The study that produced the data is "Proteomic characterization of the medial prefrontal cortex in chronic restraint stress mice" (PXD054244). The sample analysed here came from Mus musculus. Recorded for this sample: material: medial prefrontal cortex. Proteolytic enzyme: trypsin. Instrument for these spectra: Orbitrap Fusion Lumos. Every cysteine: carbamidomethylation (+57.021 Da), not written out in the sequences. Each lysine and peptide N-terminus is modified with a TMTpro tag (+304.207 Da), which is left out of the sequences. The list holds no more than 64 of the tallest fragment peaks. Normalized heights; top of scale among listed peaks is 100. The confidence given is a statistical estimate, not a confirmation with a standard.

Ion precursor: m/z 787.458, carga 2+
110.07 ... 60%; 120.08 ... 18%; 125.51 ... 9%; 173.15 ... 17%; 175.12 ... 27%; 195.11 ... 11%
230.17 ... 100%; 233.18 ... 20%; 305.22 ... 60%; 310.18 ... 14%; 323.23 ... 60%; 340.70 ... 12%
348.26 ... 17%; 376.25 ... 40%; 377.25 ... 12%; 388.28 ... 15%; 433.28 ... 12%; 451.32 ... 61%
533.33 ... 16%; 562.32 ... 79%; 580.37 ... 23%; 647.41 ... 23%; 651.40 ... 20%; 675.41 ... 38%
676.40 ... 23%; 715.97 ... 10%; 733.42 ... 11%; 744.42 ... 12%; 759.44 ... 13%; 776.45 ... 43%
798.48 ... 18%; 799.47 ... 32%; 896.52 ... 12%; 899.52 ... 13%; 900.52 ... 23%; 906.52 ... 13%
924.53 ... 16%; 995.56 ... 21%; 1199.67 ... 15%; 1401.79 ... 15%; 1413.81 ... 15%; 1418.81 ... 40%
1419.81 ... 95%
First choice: AGEITFAEK
Reliability: firm, 99%
Lower-ranked matches: none in contention
Molecular formula: C59[13C]14H118N12[15N]4O21; Calculated monoisotopic mass: 1572.9009 Da; Share of listed intensity explained: 40%; Cleavages seen: 8 of 8; Protein match: Transferrin receptor protein 1 (Tfrc, Q62351); Measured neutral mass: 1572.901 Da; Order not shown by the fragments: none
Fragment matches:
immonium F	120.08
whole tag	305.22
a1	348.26
b1	376.25
b2	433.28
y1	451.32
b3	562.32
y2	580.37
a4	647.41
y3	651.40
b4	675.41
b5	776.45
y4	798.48
y5	899.52
y6-NH3	995.56